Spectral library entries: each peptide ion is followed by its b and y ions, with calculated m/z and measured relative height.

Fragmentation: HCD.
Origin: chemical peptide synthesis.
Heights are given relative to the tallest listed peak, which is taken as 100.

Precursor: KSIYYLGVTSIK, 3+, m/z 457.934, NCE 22
<pre>
mz 147.113 abund 2 = y1
mz 224.642 abund 1 = y4(2+)
mz 274.176 abund 2 = y5(2+)
mz 302.687 abund 4 = y6(2+)
mz 328.176 abund 2 = b5(2+)
mz 329.218 abund 2 = b3
mz 347.229 abund 3 = y3
mz 359.229 abund 9 = y7(2+)
mz 384.718 abund 3 = b6(2+)
mz 413.229 abund 2 = b7(2+)
mz 440.761 abund 1 = y8(2+)
mz 448.277 abund 25 = y4
mz 492.282 abund 19 = b4
mz 547.345 abund 10 = y5
mz 604.366 abund 100 = y6
mz 655.345 abund 84 = b5
mz 717.451 abund 13 = y7
mz 768.429 abund 8 = b6
mz 825.451 abund 12 = b7
mz 924.519 abund 2 = b8
</pre>

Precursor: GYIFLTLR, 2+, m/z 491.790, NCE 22
<pre>
mz 175.119 abund 2 = y1
mz 221.092 abund 30 = b2
mz 288.203 abund 4 = y2
mz 325.205 abund 1 = y5(2+)
mz 334.176 abund 29 = b3
mz 381.747 abund 25 = y6(2+)
mz 389.251 abund 19 = y3
mz 481.245 abund 6 = b4
mz 502.335 abund 38 = y4
mz 594.329 abund 3 = b5
mz 649.403 abund 100 = y5
mz 762.487 abund 39 = y6
</pre>

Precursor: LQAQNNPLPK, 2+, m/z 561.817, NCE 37
<pre>
mz 147.113 abund 11 = y1
mz 242.150 abund 56 = b2
mz 244.166 abund 100 = y2
mz 313.187 abund 9 = b3
mz 357.250 abund 4 = y3
mz 441.246 abund 1 = b4
mz 454.302 abund 38 = y4
mz 555.289 abund 1 = b5
mz 568.345 abund 9 = y5
mz 669.331 abund 3 = b6
mz 682.388 abund 16 = y6
mz 766.384 abund 2 = b7
mz 810.447 abund 12 = y7
mz 881.484 abund 67 = y8
mz 1009.543 abund 3 = y9
</pre>

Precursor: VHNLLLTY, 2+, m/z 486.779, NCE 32
<pre>
mz 182.081 abund 100 = y1
mz 237.135 abund 36 = b2
mz 283.129 abund 59 = y2
mz 351.178 abund 36 = b3
mz 396.242 abund 4 = b7(2+)
mz 464.262 abund 64 = b4
mz 577.346 abund 68 = b5
mz 690.430 abund 30 = b6
</pre>

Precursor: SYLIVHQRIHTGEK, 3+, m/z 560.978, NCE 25
<pre>
mz 147.113 abund 3 = y1
mz 251.103 abund 24 = b2
mz 364.187 abund 14 = b3
mz 484.767 abund 3 = y8(2+)
mz 553.297 abund 17 = y9(2+)
mz 602.831 abund 31 = y10(2+)
mz 659.373 abund 55 = y11(2+)
mz 715.915 abund 100 = y12(2+)
mz 767.910 abund 3 = b13(2+)
</pre>

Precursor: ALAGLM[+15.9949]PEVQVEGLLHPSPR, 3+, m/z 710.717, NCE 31
<pre>
mz 175.119 abund 2 = y1
mz 180.106 abund 5 = y3(2+)
mz 185.128 abund 33 = b2
mz 256.166 abund 6 = b3
mz 272.172 abund 5 = y2
mz 297.161 abund 5 = y5(2+)
mz 313.187 abund 20 = b4
mz 353.703 abund 1 = y6(2+)
mz 359.204 abund 3 = y3
mz 426.271 abund 9 = b5
mz 438.756 abund 4 = y8(2+)
mz 456.257 abund 74 = y4
mz 503.277 abund 3 = y9(2+)
mz 552.812 abund 4 = y10(2+)
mz 573.307 abund 8 = b6
mz 593.315 abund 33 = y5
mz 616.841 abund 5 = y11(2+)
mz 666.375 abund 14 = y12(2+)
mz 706.399 abund 12 = y6
mz 730.896 abund 5 = y13(2+)
mz 779.423 abund 100 = y14(2+)
mz 799.402 abund 1 = b8
mz 819.484 abund 3 = y7
mz 852.941 abund 16 = y15(2+)
mz 876.505 abund 20 = y8
mz 909.483 abund 1 = y16(2+)
mz 937.993 abund 5 = y17(2+)
mz 973.512 abund 6 = y18(2+)
mz 1005.548 abund 20 = y9
mz 1026.529 abund 1 = b10
mz 1104.616 abund 14 = y10
mz 1232.675 abund 12 = y11
mz 1331.743 abund 5 = y12
mz 1557.838 abund 6 = y14
</pre>

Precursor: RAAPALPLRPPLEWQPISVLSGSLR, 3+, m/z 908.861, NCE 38
<pre>
mz 175.119 abund 78 = y1
mz 288.203 abund 11 = y2
mz 299.183 abund 11 = b3
mz 375.235 abund 7 = y3
mz 432.257 abund 13 = y4
mz 467.272 abund 15 = b5
mz 473.801 abund 33 = b9(2+)
mz 519.289 abund 13 = y5
mz 580.357 abund 61 = b6
mz 627.396 abund 9 = b12(2+)
mz 632.373 abund 13 = y6
mz 691.917 abund 65 = b13(2+)
mz 731.441 abund 13 = y7
mz 784.957 abund 22 = b14(2+)
mz 790.493 abund 11 = b8
mz 818.473 abund 33 = y8
mz 848.986 abund 57 = b15(2+)
mz 889.994 abund 22 = y16(2+)
mz 897.512 abund 15 = b16(2+)
mz 931.557 abund 15 = y9
mz 954.054 abund 9 = b17(2+)
mz 997.570 abund 9 = b18(2+)
mz 1024.586 abund 9 = y18(2+)
mz 1028.610 abund 100 = y10
mz 1047.105 abund 11 = b19(2+)
mz 1073.113 abund 24 = y19(2+)
mz 1103.647 abund 7 = b20(2+)
mz 1129.655 abund 7 = y20(2+)
mz 1156.668 abund 22 = y11
mz 1165.173 abund 7 = y21(2+)
mz 1213.700 abund 24 = y22(2+)
mz 1249.218 abund 13 = y23(2+)
mz 1275.731 abund 7 = b24(2+)
mz 1284.737 abund 24 = y24(2+)
mz 1342.748 abund 30 = y12
mz 1471.790 abund 13 = y13
mz 1778.980 abund 20 = y16
</pre>

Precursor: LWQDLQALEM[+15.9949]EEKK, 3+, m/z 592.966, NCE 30
<pre>
mz 147.113 abund 12 = y1
mz 275.208 abund 15 = y2
mz 300.171 abund 55 = b2
mz 404.250 abund 4 = y3
mz 428.229 abund 12 = b3
mz 461.731 abund 2 = y7(2+)
mz 497.250 abund 7 = y8(2+)
mz 533.293 abund 2 = y4
mz 543.256 abund 11 = b4
mz 561.279 abund 7 = y9(2+)
mz 617.821 abund 20 = y10(2+)
mz 675.334 abund 42 = y11(2+)
mz 680.328 abund 18 = y5
mz 739.364 abund 100 = y12(2+)
mz 809.371 abund 32 = y6
mz 832.403 abund 45 = y13(2+)
mz 855.436 abund 2 = b7
mz 922.455 abund 27 = y7
mz 993.492 abund 48 = y8
mz 1121.551 abund 13 = y9
mz 1234.635 abund 8 = y10
mz 1349.662 abund 11 = y11
</pre>

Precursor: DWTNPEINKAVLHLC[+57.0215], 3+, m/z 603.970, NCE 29
<pre>
mz 179.048 abund 14 = y1
mz 292.133 abund 13 = y2
mz 302.114 abund 51 = b2
mz 403.161 abund 8 = b3
mz 420.742 abund 2 = y7(2+)
mz 429.191 abund 15 = y3
mz 477.763 abund 3 = y8(2+)
mz 534.305 abund 4 = y9(2+)
mz 542.276 abund 10 = y4
mz 598.826 abund 3 = y10(2+)
mz 641.344 abund 6 = y5
mz 647.353 abund 100 = y11(2+)
mz 704.374 abund 32 = y12(2+)
mz 712.381 abund 9 = y6
mz 754.898 abund 92 = y13(2+)
mz 759.889 abund 1 = b13(2+)
mz 840.476 abund 2 = y7
mz 954.519 abund 6 = y8
mz 1067.603 abund 3 = y9
mz 1293.698 abund 4 = y11
</pre>

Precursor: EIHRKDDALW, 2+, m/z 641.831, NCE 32
<pre>
mz 205.097 abund 78 = y1
mz 318.181 abund 32 = y2
mz 380.193 abund 12 = b3
mz 447.725 abund 27 = b7(2+)
mz 483.244 abund 56 = b8(2+)
mz 520.767 abund 21 = y8(2+)
mz 536.294 abund 11 = b4
mz 539.786 abund 100 = b9(2+)
mz 664.389 abund 6 = b5
mz 747.367 abund 5 = y6
mz 779.416 abund 19 = b6
mz 894.443 abund 57 = b7
mz 903.468 abund 14 = y7
mz 965.480 abund 60 = b8
mz 1040.527 abund 18 = y8
mz 1078.564 abund 53 = b9
</pre>